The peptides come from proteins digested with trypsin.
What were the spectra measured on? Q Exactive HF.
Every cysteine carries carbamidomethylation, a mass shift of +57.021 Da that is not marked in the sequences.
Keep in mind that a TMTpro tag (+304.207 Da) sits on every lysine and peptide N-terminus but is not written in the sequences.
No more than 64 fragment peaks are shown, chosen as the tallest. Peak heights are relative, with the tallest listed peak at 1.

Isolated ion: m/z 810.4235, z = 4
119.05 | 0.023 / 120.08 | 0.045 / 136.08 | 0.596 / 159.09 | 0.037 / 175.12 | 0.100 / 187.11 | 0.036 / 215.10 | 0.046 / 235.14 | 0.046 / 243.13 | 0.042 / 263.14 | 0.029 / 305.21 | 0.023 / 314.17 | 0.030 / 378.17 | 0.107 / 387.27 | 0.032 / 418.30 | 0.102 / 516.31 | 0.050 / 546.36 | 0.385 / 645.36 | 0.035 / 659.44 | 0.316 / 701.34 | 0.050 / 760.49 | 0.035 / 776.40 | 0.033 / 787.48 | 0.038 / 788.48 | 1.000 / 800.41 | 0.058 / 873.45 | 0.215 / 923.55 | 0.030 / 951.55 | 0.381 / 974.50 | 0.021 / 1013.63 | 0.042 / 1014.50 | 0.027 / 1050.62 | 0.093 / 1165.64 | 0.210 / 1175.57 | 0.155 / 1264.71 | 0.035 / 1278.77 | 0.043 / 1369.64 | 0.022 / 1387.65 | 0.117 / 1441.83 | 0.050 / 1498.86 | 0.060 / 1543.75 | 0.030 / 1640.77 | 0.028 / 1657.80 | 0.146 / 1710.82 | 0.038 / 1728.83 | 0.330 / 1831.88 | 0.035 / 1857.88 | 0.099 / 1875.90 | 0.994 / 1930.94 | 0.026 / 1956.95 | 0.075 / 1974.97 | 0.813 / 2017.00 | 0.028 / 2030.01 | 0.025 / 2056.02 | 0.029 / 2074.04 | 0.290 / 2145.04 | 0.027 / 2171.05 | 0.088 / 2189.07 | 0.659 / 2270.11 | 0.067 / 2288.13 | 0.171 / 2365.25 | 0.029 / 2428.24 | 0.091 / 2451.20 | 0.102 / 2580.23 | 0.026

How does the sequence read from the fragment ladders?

The precursor ion at m/z 810.4235 carries charge 4+, so its neutral mass is 3237.665 Da.

Here is the y series, read from the C-terminus and starting from water plus a proton (19.018):
y1 175.12: +156.10 = R
y3 387.27: +212.15 = a gap consistent with L/I + V
y4 516.31: +129.04 = E
y5 645.36: +129.05 = E
y6 776.40: +131.04 = M
y7 873.45: +97.05 = P
y8 974.50: +101.05 = T
y10 1175.57: +201.07 = a gap consistent with N + S
y12 1387.65: +212.08 = a gap consistent with D + P
y13 1543.75: +156.10 = R
y14 1657.80: +114.05 = N
y15 1728.83: +71.03 = A
y16 1875.90: +147.07 = F
y17 1974.97: +99.07 = V
y18 2074.04: +99.07 = V
y19 2189.07: +115.03 = D
y20 2288.13: +99.06 = V
y21 2451.20: +163.07 = Y
y22 2580.23: +129.03 = E
Beyond the last y ion, up to the whole peptide (MH+): 658.44 = residues left unassigned

b series read N-terminus first; origin at a proton (1.007):
b1 418.30: +417.29 = L/I with the terminal +304.21
b2 546.36: +128.06 = Q
b3 659.44: +113.08 = L/I
b4 788.48: +129.04 = E
b5 951.55: +163.07 = Y
b6 1050.62: +99.07 = V
b7 1165.64: +115.02 = D
b8 1264.71: +99.07 = V

Sequence with mass gaps: LQLEYVDVVFANR<gap 212.08><gap 201.07>TPMEE<gap 212.15>R. Any L could be I.

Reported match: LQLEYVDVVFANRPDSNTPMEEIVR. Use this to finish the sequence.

Gap 212.08 -> PD (212.080)
Gap 201.07 -> SN (201.075)
Gap 212.15 -> IV (212.152)
The whole peptide comes to 3237.666 Da, against 3237.665 measured.

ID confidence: 0.99
What each peak is: 175.12 is y1 | 387.27 is y3 | 516.31 is y4 | 645.36 is y5 | 776.40 is y6 | 873.45 is y7 | 974.50 is y8 | 1175.57 is y10 | 1387.65 is y12 | 1543.75 is y13 | 1657.80 is y14 | 1728.83 is y15 | 1875.90 is y16 | 1974.97 is y17 | 2074.04 is y18 | 2189.07 is y19 | 2288.13 is y20 | 2451.20 is y21 | 2580.23 is y22 | 418.30 is b1 | 546.36 is b2 | 659.44 is b3 | 788.48 is b4 | 951.55 is b5 | 1050.62 is b6 | 1165.64 is b7 | 1264.71 is b8 | 1369.64 is y12-H2O | 1640.77 is y14-NH3 | 1710.82 is y15-H2O | 1857.88 is y16-H2O | 1956.95 is y17-H2O | 2056.02 is y18-H2O | 2171.05 is y19-H2O | 2270.11 is y20-H2O | 760.49 is a4 | 923.55 is a5 | 187.11 is VD-CO internal | 215.10 is VD internal | 235.14 is YV-CO internal | 243.13 is LE internal | 263.14 is YV internal | 314.17 is VDV internal | 378.17 is YVD internal | 120.08 is F immonium | 136.08 is Y immonium | 305.21 is tag ion